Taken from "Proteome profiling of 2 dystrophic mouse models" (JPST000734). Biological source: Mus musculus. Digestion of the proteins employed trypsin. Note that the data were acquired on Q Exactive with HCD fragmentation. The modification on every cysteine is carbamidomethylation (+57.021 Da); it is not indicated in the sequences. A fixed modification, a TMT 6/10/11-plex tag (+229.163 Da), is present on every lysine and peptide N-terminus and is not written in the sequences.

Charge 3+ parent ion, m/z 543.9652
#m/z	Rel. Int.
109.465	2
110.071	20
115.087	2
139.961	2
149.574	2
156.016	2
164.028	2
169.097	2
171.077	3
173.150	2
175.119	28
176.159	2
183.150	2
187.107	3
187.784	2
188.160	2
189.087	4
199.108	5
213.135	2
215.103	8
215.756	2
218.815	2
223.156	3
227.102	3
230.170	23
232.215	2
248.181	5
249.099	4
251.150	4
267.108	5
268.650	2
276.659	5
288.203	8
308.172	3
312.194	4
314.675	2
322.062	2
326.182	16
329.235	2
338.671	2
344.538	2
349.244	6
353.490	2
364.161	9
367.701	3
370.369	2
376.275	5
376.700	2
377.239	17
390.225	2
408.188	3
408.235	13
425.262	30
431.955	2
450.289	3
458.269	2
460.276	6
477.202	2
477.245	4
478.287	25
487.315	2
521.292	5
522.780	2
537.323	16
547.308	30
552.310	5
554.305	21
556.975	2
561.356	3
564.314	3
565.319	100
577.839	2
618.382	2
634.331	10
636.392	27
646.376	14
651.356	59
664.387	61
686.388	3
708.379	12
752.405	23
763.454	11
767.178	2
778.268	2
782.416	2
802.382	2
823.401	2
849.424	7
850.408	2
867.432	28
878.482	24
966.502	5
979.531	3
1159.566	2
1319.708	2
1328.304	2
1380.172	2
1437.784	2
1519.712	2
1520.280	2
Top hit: FTSVVDTPEHLR
Estimated probability: 0.99
Modifications: only the fixed ones | Precursor error: +0.8 ppm | From protein: Nebulin (Neb, A0A571BF58) | Position in protein: 6211-6222 | Precursor neutral mass: 1628.874 Da | Order not shown by the fragments: none
Peaks accounted for: b3 at 565.319; b4 at 664.387; y5 at 651.356; b3-H2O at 547.308; y3 at 425.262; y1 at 175.119; y7 at 867.432; a4 at 636.392; b2 at 478.287; b6 at 878.482; whole tag at 230.170; y6 at 752.405; y4 at 554.305; immonium H at 110.071; b1 at 377.239; y5++ at 326.182; a3 at 537.323; b4-H2O at 646.376; y3-NH3 at 408.235; b5 at 763.454; y5-NH3 at 634.331; int PEH at 364.161; y2 at 288.203; int VD at 215.103; y7-H2O at 849.424; a1 at 349.244; b2-H2O at 460.276; int TP at 199.108; int EH at 267.108; y8 at 966.502; int HL at 251.150; int TS at 189.087; int EH-H2O at 249.099; int PEHL at 477.245; int HL-CO at 223.156; a2 at 450.289; b7 at 979.531; int SV at 187.107; int TS-H2O at 171.077; y6-H2O++ at 367.701; int PE at 227.102; y3++ at 213.135; int SV-H2O at 169.097; y7-NH3 at 850.408; y4-H2O++ at 268.650